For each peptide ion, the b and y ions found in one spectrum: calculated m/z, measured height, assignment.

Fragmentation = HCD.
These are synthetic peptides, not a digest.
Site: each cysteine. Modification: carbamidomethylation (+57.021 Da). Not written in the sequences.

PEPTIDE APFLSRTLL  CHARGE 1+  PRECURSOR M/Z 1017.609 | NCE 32
169.0972:21 [b2]
316.1656:55 [b3]
429.2496:33 [b4]
502.3347:19 [y4]
516.2817:19 [b5]
589.3668:21 [y5]
672.3828:100 [b6]
702.4509:17 [y6]
773.4304:31 [b7]
849.5193:12 [y7]
886.5145:62 [b8]
946.5720:7 [y8]

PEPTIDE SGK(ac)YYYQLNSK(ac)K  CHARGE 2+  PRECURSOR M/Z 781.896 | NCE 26
145.0608:1 [b2]
147.1128:6 [y1]
315.1663:100 [b3]
317.2183:6 [y2]
404.2504:14 [y3]
478.2296:23 [b4]
518.2933:20 [y4]
631.3774:21 [y5]
641.2930:15 [b5]
709.8694:11 [y10^2+]
759.4359:23 [y6]
804.3563:6 [b6]
922.4993:57 [y7]
932.4149:4 [b7]
1045.4989:4 [b8]
1085.5626:71 [y8]
1246.5739:1 [b10]
1248.6259:66 [y9]

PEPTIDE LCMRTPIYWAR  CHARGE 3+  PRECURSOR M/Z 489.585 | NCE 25
175.1190:3 [y1]
216.6213:1 [y3^2+]
246.1561:5 [y2]
274.1220:13 [b2]
298.1530:8 [y4^2+]
331.6593:5 [b5^2+]
380.1856:14 [b6^2+]
403.2214:5 [y6^2+]
432.2354:22 [y3]
436.7277:7 [b7^2+]
518.2593:2 [b8^2+]
531.7958:8 [y8^2+]
595.2987:54 [y4]
597.3160:100 [y9^2+]
662.3113:9 [b5]
677.3314:100 [y10^2+]
708.3828:5 [y5]
759.3640:3 [b6]
805.4355:4 [y6]
872.4481:12 [b7]
1035.5115:2 [b8]

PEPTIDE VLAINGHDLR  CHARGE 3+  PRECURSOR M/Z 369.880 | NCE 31
175.1190:19 [y1]
213.1598:14 [b2]
270.6481:11 [y4^2+]
284.1969:1 [b3]
288.2030:95 [y2]
299.1588:11 [y5^2+]
356.1803:27 [y6^2+]
403.2299:17 [y3]
412.7223:12 [y7^2+]
448.2408:13 [y8^2+]
504.7829:1 [y9^2+]
540.2889:12 [y4]
597.3104:40 [y5]
711.3533:100 [y6]
824.4373:15 [y7]
895.4744:5 [y8]

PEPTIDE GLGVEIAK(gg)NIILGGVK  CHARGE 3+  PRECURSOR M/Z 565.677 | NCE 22
147.1128:2 [y1]
171.1128:16 [b2]
228.1343:6 [b3]
293.6998:1 [y6^2+]
303.2027:2 [y3]
327.2027:9 [b4]
350.2418:1 [y7^2+]
360.2242:9 [y4]
407.2633:1 [y8^2+]
441.7558:2 [b8^2+]
456.2453:4 [b5]
473.3082:18 [y5]
498.7773:7 [b9^2+]
528.3322:9 [y9^2+]
555.3193:14 [b10^2+]
563.8508:12 [y10^2+]
569.3293:9 [b6]
586.3923:47 [y6]
611.8613:5 [b11^2+]
620.3928:11 [y11^2+]
640.3665:6 [b7]
668.4034:2 [b12^2+]
684.9141:37 [y12^2+]
699.4763:7 [y7]
734.4483:10 [y13^2+]
762.9590:100 [y14^2+]
813.5193:10 [y8]
882.5043:3 [b8]
996.5472:7 [b9]
1055.6571:2 [y9]
1109.6313:3 [b10]
1126.6942:2 [y10]

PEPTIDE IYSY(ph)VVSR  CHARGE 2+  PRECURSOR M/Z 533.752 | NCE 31
175.1190:4 [y1]
262.1510:8 [y2]
277.1547:8 [b2]
361.2194:5 [y3]
395.6784:4 [y6^2+]
460.2878:7 [y4]
477.2101:14 [y7^2+]
703.3174:13 [y5]
790.3495:100 [y6]
953.4128:31 [y7]

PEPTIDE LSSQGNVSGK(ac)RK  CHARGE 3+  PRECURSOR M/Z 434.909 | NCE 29
147.1128:2 [y1]
201.1234:14 [b2]
303.2139:2 [y2]
309.1901:3 [y5^2+]
358.7243:3 [y6^2+]
415.7458:4 [y7^2+]
444.2565:31 [y8^2+]
473.3195:1 [y3]
508.2858:16 [y9^2+]
530.3409:12 [y4]
551.8018:72 [y10^2+]
595.3178:100 [y11^2+]
617.3729:37 [y5]
716.4413:11 [y6]
830.4843:7 [y7]
887.5057:29 [y8]
1015.5643:2 [y9]

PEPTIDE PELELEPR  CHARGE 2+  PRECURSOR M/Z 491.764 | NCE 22
227.1026:83 [b2]
272.1717:65 [y2]
340.1867:27 [b3]
378.7162:2 [y6^2+]
401.2143:14 [y3]
469.2293:22 [b4]
514.2984:31 [y4]
582.3134:8 [b5]
643.3409:37 [y5]
711.3560:26 [b6]
756.4250:100 [y6]
885.4677:25 [y7]

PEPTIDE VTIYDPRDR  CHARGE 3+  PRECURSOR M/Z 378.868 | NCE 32
175.1190:6 [y1]
201.1234:3 [b2]
272.1535:100 [y4^2+]
290.1459:2 [y2]
411.1987:3 [y6^2+]
467.7407:7 [y7^2+]
518.2645:9 [y8^2+]
543.2997:4 [y4]

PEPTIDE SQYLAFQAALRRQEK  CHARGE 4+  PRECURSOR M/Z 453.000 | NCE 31
147.1128:11 [y1]
216.0979:32 [b2]
324.5297:1 [y8^3+]
379.1612:11 [b3]
415.2538:3 [y6^2+]
416.2387:5 [y10^3+]
439.9177:2 [y11^3+]
450.7723:8 [y7^2+]
469.2615:2 [b12^3+]
477.6124:2 [y12^3+]
486.2909:55 [y8^2+]
492.2453:5 [b4]
550.3202:55 [y9^2+]
560.3151:6 [y4]
563.2824:6 [b5]
623.8544:47 [y10^2+]
659.3729:100 [y11^2+]
715.9150:22 [y12^2+]
716.4162:17 [y5]